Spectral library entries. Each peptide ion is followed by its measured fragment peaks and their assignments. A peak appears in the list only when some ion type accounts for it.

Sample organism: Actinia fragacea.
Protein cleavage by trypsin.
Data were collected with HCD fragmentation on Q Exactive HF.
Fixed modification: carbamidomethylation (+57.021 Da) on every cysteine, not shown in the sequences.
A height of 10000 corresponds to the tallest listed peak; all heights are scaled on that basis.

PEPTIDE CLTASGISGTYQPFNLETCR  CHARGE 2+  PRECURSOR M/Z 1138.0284
133.043 | 987 (a(1)); 175.119 | 713 (y(1)); 246.128 | 3058 (a(2)); 274.122 | 2410 (b(2)); 335.150 | 583 (y(2)); 357.159 | 2324 (b(3)-H2O); 375.170 | 2759 (b(3)); 428.197 | 1507 (b(4)-H2O); 436.198 | 1910 (y(3)); 446.207 | 547 (b(4))
515.228 | 554 (b(5)-H2O); 533.239 | 482 (b(5)); 565.240 | 1758 (y(4)); 572.250 | 1244 (b(6)-H2O); 590.260 | 1049 (b(6)); 675.350 | 722 (a(7)); 678.325 | 1040 (y(5)); 685.334 | 844 (b(7)-H2O); 703.343 | 898 (b(7)); 792.367 | 1290 (y(6))
1019.465 | 645 (y(8)-NH3); 1036.488 | 10000 (y(8)); 1147.521 | 561 (y(9)-NH3); 1164.545 | 2151 (y(9)); 1327.611 | 2155 (y(10)); 1428.656 | 1160 (y(11)); 1485.678 | 3142 (y(12)); 1555.693 | 571 (y(13)-NH3); 1572.710 | 6068 (y(13)); 1685.795 | 676 (y(14))
1742.815 | 1724 (y(15)); 1829.845 | 1520 (y(16)); 1900.883 | 531 (y(17))
ID confidence: 0.99